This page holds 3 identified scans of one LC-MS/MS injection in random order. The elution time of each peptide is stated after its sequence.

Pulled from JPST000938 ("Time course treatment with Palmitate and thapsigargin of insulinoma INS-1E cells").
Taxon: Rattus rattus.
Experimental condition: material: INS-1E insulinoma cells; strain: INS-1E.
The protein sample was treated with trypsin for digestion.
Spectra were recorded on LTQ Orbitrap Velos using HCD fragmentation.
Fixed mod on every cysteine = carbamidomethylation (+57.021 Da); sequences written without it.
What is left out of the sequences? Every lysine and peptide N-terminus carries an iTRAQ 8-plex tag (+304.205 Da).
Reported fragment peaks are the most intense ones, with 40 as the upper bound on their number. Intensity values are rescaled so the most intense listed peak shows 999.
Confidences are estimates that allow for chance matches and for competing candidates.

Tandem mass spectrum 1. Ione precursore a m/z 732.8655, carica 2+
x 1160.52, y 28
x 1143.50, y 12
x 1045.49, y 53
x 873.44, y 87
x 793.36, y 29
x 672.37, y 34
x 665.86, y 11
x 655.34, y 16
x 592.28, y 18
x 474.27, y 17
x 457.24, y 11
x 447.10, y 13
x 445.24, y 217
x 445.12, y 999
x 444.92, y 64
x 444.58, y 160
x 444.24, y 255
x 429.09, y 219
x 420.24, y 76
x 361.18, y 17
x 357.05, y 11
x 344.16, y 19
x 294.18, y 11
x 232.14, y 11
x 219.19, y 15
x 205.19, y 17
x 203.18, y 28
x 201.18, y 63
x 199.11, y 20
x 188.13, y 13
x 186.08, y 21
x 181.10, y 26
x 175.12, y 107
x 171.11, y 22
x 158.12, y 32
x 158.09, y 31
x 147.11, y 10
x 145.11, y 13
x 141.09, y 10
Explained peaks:
158.09 y1-NH3
175.12 y1
344.16 y3-NH3
361.18 y3
420.24 b1
457.24 y4-NH3
474.27 y4
592.28 b3
655.34 y6-NH3
672.37 y6
793.36 b5
873.44 y8
1045.49 y10
Call: DGDSNPTLGER (prob. 99%)
Elution time: 26.7 minutes

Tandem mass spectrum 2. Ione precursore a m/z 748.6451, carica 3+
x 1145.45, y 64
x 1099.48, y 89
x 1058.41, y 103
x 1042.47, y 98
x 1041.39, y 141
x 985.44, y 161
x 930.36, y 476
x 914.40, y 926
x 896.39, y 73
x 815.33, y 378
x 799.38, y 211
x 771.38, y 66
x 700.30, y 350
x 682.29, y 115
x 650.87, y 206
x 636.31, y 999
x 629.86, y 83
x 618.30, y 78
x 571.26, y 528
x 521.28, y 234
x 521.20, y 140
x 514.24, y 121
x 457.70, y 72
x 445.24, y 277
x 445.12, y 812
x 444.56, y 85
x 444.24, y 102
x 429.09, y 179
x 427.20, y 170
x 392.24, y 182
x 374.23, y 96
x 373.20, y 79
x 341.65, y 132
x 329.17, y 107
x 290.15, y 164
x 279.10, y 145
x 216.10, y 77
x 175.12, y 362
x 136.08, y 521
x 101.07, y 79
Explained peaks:
101.07 imm Q
136.08 imm Y
175.12 y1
216.10 internal-SQ
279.10 internal-DY
290.15 y2
341.65 y6-H2O++
392.24 b1
427.20 y3
514.24 y4
521.20 y9-NH3++
521.28 b2
571.26 y5
618.30 b3-H2O
636.31 b3
682.29 y6-H2O
700.30 y6
771.38 a4
799.38 b4
815.33 y7
896.39 b5-H2O
914.40 b5
930.36 y8
985.44 b6
1041.39 y9-NH3
1042.47 b7
1058.41 y9
1099.48 b8
1145.45 y10
Call: SEDYDAGGSQDDEGSHDR (prob. 99%)
Elution time: 21.1 minutes

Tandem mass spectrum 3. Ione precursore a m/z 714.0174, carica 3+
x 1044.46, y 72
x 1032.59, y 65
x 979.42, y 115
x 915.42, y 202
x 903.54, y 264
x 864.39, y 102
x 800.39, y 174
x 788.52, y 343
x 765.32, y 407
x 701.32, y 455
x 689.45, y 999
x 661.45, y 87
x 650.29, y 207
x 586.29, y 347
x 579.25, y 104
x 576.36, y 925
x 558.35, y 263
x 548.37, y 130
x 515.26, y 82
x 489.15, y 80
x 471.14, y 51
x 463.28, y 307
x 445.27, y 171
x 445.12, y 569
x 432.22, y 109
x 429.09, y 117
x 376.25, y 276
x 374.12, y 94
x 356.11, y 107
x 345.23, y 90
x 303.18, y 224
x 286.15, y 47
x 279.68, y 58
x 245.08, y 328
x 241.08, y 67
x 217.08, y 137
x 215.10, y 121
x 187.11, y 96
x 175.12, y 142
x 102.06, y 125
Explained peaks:
102.06 imm E
175.12 y1
187.11 internal-VD-CO
215.10 internal-VD
217.08 internal-DE-CO
245.08 internal-DE
286.15 y2-NH3
303.18 y2
356.11 internal-DEE-H2O
374.12 internal-DEE
376.25 b1
432.22 y3
445.27 b2-H2O
463.28 b2
489.15 internal-DEED
515.26 y4-CH4SO
548.37 a3
558.35 b3-H2O
576.36 b3
579.25 y4
586.29 y5-CH4SO
650.29 y5
661.45 a4
689.45 b4
701.32 y6-CH4SO
765.32 y6
788.52 b5
800.39 y7-CH4SO
864.39 y7
903.54 b6
915.42 y8-CH4SO
979.42 y8
1032.59 b7
1044.46 y9-CH4SO
Call: ASLLVDEEDVDAM(+15.99)EQR (prob. 99%)
Elution time: 63.4 minutes